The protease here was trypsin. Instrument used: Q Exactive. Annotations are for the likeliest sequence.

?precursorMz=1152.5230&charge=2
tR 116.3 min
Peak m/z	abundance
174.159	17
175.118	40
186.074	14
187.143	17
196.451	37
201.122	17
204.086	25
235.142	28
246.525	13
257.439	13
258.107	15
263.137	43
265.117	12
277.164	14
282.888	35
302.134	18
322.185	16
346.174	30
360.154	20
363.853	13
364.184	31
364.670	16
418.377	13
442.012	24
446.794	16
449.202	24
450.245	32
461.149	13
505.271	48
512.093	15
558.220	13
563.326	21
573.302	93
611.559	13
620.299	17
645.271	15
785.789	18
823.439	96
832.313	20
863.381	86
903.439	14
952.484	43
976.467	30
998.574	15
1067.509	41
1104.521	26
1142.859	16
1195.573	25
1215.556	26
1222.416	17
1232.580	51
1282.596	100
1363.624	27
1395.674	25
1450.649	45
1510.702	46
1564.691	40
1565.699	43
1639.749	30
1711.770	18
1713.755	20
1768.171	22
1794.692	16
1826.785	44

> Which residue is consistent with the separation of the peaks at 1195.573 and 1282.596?
With a residue mass of 87.032, serine (S) matches the gap of 87.023.

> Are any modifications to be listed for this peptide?
No reportable modification.

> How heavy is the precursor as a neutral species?
Multiplying (m/z − 1.00728) by 2 gives a neutral mass of 2303.031 Da.

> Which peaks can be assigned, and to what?
y1 +R = 175.118; y2 +F = 322.185; y3 +Q = 450.245; y4 +L = 563.326; y6 +PY = 823.439; y7 +E = 952.484; y8 +D = 1067.509; y9 +Q = 1195.573; y10 +S = 1282.596; y11 +I = 1395.674; y12 +D = 1510.702; y13 +E = 1639.749; b4 = 449.202; b3-H2O = 360.154; internal-TEA = 302.134; internal-SEED = 461.149

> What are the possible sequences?
1. FTEASEEDISQDEPYLQFR (99%)